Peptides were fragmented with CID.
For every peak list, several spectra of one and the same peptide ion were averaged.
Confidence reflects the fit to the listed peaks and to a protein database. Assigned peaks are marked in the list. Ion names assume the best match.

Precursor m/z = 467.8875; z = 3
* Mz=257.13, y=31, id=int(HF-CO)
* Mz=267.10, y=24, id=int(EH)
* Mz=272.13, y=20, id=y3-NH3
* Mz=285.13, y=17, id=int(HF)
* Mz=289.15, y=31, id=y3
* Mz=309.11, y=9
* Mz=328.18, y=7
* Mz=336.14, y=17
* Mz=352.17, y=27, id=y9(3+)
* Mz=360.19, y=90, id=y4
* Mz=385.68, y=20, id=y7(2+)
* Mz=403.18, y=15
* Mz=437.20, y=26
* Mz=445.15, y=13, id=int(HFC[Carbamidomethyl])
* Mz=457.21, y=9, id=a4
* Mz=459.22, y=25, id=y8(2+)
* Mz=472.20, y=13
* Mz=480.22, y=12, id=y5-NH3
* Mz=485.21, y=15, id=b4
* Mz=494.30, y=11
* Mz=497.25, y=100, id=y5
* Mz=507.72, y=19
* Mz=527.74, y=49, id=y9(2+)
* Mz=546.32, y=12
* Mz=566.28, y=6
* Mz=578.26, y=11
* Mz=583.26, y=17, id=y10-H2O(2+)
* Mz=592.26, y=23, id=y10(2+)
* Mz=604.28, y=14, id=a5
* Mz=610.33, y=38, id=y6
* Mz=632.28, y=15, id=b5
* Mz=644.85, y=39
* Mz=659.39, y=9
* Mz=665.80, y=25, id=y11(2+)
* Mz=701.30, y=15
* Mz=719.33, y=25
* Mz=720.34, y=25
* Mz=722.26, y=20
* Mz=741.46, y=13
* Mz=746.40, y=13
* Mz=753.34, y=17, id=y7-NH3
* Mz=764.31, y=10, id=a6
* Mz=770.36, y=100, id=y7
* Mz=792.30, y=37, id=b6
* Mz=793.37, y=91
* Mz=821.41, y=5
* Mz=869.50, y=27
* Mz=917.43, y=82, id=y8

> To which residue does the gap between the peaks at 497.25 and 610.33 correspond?
With a residue mass of 113.08, leucine or isoleucine (L/I) matches the gap of 113.08.

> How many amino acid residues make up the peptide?
12 residues in total.

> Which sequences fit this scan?
1) AFEHFC[Carbamidomethyl]IHAGGR: 0.99